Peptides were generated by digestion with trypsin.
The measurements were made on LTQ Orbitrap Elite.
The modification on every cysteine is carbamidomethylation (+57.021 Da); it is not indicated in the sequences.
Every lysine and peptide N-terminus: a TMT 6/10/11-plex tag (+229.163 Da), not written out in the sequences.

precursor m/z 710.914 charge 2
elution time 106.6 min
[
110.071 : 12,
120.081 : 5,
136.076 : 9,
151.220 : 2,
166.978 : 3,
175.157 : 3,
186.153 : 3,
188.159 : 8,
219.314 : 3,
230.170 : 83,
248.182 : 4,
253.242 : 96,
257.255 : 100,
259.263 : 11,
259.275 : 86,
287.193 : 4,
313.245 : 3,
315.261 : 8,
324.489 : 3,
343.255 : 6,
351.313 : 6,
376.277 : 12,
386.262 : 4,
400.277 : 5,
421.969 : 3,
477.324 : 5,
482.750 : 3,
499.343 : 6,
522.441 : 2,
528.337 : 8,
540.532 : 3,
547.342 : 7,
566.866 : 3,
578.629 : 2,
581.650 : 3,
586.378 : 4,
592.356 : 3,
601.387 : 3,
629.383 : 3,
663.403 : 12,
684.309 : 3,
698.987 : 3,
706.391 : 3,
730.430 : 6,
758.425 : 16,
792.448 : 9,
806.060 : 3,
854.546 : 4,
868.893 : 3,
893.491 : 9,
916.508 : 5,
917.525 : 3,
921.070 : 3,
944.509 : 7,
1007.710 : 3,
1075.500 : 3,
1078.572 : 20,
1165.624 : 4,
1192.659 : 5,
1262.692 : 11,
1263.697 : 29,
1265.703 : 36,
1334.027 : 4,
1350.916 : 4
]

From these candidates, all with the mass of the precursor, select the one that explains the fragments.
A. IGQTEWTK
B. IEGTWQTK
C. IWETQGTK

A; IGQTEWTK.

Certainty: high, 99%
Peak identities: cleaved tag at 230.170, y7 at 1078.572, b5 at 758.425, y3 at 663.403, y1 at 376.277, y4 at 792.448, y5 at 893.491, a1 at 315.261, b3 at 528.337, b6 at 944.509, a5 at 730.430, b1 at 343.255, y2 at 477.324, b2 at 400.277, a6 at 916.508, a4 at 601.387, b4 at 629.383